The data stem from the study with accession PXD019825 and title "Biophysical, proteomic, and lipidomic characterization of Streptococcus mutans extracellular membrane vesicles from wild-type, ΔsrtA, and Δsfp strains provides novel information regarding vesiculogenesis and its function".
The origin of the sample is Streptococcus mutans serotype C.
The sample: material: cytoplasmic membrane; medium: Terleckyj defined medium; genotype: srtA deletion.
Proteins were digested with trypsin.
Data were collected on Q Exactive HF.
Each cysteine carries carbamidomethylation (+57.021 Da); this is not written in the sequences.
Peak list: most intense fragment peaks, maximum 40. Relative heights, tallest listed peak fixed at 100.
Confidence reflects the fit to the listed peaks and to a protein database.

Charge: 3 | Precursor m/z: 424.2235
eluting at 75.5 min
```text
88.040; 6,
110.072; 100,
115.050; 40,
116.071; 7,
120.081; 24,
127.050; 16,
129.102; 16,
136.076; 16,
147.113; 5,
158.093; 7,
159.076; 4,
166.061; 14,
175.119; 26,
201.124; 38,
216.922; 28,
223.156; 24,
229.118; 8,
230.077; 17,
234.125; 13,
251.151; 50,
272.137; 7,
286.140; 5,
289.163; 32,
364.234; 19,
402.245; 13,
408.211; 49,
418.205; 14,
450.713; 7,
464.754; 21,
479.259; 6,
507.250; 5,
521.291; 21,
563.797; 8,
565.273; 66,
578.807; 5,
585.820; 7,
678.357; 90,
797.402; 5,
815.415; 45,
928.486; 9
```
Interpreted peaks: 175.119 [y1+], 289.163 [y2+], 418.205 [y3+], 565.273 [y4+], 678.357 [y5+], 815.415 [y6+], 408.211 [y6++], 464.754 [y7++], 521.291 [y8++], 578.807 [y9++], 115.050 [b2+], 230.077 [b3+], 158.093 [y1-NH3+], 272.137 [y2-NH3+], 797.402 [y6-H2O+], 201.124 [int DI-CO], 223.156 [int LH-CO], 229.118 [int DI], 251.151 [int LH], 286.140 [int GDI], 364.234 [int ILH], 479.259 [int DILH], 88.040 [immonium D], 110.072 [immonium H], 120.081 [immonium F]
ID: GGDILHLFENR
Conf.: high
Precursor mass error: +1.6 ppm
Cleavages seen: 9 of 10
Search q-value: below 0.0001
Neutral mass: 1269.649 Da
Order not fixed by the main ion series: none